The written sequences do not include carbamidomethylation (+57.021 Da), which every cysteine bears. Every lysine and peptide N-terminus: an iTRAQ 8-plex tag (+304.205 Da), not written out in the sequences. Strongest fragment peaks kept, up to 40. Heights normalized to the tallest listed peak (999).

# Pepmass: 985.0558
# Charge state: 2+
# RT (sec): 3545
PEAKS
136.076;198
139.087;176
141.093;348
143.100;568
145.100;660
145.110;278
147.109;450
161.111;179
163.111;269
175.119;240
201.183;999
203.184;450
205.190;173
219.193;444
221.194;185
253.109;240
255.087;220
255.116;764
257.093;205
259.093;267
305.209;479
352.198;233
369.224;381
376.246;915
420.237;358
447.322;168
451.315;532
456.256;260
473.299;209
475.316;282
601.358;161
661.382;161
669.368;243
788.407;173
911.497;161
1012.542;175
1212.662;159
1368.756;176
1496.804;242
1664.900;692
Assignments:
369.224 y3
456.256 y4
669.368 y6
1496.804 y14
175.119 y1
352.198 y3-17
473.299 b2
1368.756 y13
1012.542 y9
911.497 y8
601.358 b3
1212.662 y11
Best candidate: PAQGVVTTLENVSPPR, almost certain
PTMs: only the fixed ones
Molecular formula: C79[13C]7H145N24[15N]O27
Monoisotopic mass: 1968.0947 Da
Matched intensity: 20%
Cleavages seen: 9 of 15
Species: Homo sapiens
Residues whose order the peaks leave open: P1-A2, G4-V5, V6-T7, L9-E10, N11-V12

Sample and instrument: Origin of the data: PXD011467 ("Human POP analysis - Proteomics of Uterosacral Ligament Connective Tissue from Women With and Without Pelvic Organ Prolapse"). Species: Homo sapiens. The sample: material: uterosacral ligament connective tissue. Digestion: trypsin. The peptides were measured on Q Exactive.